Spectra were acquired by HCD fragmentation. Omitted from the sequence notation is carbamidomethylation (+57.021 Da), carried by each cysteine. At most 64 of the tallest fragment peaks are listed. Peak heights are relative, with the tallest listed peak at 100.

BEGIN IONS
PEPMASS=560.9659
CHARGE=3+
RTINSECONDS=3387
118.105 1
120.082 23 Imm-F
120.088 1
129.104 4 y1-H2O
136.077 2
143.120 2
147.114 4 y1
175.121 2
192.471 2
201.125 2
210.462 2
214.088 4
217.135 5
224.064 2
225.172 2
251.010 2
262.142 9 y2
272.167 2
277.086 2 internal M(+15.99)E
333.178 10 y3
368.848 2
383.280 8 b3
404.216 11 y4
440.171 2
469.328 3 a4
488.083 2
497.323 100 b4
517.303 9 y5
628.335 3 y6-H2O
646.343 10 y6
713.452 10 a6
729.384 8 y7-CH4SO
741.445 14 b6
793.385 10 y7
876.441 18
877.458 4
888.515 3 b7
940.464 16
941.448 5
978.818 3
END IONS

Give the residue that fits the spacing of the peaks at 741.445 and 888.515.
Measured gap 147.070 versus residue mass 147.068: a match to phenylalanine (F).

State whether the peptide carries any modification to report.
Yes, as follows: oxidation on M8.

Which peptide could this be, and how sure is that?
{"RILNPFFM(+15.99)EIAADK": 0.99}

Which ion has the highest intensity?
At m/z 497.323: b4, corresponding to the first 4 residues (RILN), charge 1+.

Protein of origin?
CMP-N-acetylneuraminate-beta-galactosamide-alpha-2,3-sialyltransferase 4 (ST3GAL4, Q11206), residues 230 to 243.

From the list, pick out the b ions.
b3, b4, b6 and b7.